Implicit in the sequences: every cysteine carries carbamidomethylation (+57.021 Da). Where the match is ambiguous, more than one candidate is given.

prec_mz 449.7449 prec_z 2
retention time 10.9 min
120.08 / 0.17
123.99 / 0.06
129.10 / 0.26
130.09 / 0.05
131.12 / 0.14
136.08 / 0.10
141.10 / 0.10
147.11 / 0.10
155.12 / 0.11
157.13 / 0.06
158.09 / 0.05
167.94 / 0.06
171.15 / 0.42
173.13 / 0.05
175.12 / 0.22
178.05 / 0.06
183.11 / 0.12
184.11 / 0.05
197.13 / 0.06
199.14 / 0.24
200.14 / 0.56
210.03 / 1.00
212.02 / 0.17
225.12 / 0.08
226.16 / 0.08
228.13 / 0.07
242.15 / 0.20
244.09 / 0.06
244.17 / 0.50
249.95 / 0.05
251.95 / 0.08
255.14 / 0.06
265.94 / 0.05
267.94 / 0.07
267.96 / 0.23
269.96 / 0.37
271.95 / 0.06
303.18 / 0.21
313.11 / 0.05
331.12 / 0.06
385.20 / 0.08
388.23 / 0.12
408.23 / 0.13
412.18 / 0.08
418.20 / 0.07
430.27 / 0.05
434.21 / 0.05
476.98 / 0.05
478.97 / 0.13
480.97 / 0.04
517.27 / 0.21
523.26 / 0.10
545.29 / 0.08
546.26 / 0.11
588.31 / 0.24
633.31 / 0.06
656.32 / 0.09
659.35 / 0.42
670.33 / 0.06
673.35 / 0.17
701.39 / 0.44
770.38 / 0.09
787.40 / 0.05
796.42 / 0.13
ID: KAENPSPR, 90%
PTMs: none | Monoisotopic mass: 897.4668 Da | Matched intensity: 13% | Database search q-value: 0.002 | Species: Homo sapiens
Annotation: [(158.09, "y1-NH3"), (175.12, "y1"), (183.11, "b2-NH3"), (200.14, "b2"), (255.14, "y2-NH3"), (523.26, "b5-NH3"), (770.38, "y7")]

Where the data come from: Taxon: Homo sapiens. The sample: material: oocyte (single cell); time: metaphase II; treatment: in vitro maturation. The digesting enzyme was trypsin. Acquired on Q Exactive HF with HCD.